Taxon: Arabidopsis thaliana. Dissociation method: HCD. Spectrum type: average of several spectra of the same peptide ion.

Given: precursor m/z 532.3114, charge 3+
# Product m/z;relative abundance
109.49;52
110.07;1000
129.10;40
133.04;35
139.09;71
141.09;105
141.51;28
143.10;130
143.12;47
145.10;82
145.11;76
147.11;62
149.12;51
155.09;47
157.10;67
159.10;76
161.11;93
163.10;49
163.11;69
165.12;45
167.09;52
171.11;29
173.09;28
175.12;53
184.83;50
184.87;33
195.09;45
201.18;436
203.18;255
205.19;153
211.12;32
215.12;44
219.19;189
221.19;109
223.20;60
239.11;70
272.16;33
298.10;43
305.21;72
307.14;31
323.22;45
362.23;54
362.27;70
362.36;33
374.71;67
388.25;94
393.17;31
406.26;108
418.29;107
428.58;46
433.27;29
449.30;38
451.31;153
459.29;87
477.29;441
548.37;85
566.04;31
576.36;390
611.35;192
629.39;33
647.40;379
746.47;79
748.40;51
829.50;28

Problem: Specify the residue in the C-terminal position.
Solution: Lysine, i.e. K.

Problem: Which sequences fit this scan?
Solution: (itraq8)-TAVAVTHC(cam)K(itraq8) - 0.99

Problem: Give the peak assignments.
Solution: [(451.31, "y1"), (611.35, "y2"), (748.40, "y3"), (374.71, "y3^2"), (406.26, "b1"), (477.29, "b2"), (576.36, "b3"), (647.40, "b4"), (746.47, "b5"), (459.29, "b2-18"), (629.39, "b4-18"), (829.50, "b6-18"), (449.30, "a2"), (548.37, "a3"), (143.12, "int(AV-28)"), (171.11, "int(AV)"), (211.12, "int(TH-28)"), (239.11, "int(TH)"), (272.16, "int(AVT)"), (298.10, "int(HC(cam))"), (110.07, "immonium H"), (133.04, "immonium C(cam)"), (305.21, "tag ion")]

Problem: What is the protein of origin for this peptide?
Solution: Small ribosomal subunit protein uS9z (RPS16A, Q9SK22), residues 18 to 26; the same sequence is also encoded elsewhere (other genes: 1).